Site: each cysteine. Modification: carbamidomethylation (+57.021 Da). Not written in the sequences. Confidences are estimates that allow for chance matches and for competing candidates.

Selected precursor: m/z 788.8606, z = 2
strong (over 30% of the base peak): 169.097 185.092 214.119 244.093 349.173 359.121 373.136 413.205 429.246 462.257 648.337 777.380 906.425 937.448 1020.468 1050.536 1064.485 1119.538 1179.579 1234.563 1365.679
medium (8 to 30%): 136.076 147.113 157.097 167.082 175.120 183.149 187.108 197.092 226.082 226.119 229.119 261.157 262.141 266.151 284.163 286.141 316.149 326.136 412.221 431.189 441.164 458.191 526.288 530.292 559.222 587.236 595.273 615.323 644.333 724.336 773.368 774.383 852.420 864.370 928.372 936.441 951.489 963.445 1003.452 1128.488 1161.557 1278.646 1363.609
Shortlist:
- VNEDVNEEWLSDK (99%)
PTMs: none; Precursor error: +0.9 ppm; Matched intensity: 41%; Bonds covered: 11 of 12; Precursor neutral mass: 1575.707 Da; Order not fixed by the main ion series: V1-N2
Ion assignments: y1+ (147.11), y2+ (262.14), y3+ (349.17), y4+ (462.26), y5+ (648.34), y6+ (777.38), y7+ (906.43), y8+ (1020.47), y9+ (1119.54), y10+ (1234.56), y11+ (1363.61), b2+ (214.12), b4+ (458.19), b2-NH3+ (197.09), b3-NH3+ (326.14), b4-NH3+ (441.16), LSD internal (316.15), NED internal (359.12), NEE internal (373.14)

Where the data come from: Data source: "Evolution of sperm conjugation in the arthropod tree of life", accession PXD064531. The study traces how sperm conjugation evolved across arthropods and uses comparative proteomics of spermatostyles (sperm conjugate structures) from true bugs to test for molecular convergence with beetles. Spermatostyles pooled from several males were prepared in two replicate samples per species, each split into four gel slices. Sample conditions: organism: Cuerna striata; material: spermatostyles (pooled from several males); extract: SDS-PAGE gel slice, in-gel tryptic digest; fraction: gel slice 3. Protein digestion was performed with trypsin. Which instrument? Orbitrap Fusion Lumos.